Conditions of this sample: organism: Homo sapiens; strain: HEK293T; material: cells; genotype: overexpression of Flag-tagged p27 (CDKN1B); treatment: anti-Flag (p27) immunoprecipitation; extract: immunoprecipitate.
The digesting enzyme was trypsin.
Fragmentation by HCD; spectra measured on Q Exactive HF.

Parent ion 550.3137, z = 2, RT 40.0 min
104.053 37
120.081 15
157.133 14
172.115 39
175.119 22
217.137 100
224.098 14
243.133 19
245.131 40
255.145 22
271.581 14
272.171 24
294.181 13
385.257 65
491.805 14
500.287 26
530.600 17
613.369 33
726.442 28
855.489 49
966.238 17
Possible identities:
- MLEILDIPR 50%
- MLELLDIPR 50%
Leucine and isoleucine cannot be told apart here.
Annotation (first sequence): 175.12 (y1); 272.17 (y2); 385.26 (y3); 500.29 (y4); 613.37 (y5); 726.44 (y6); 855.49 (y7); 245.13 (b2); 255.15 (y2-NH3); 217.14 (a2); 243.13 (int LE); 104.05 (imm(M))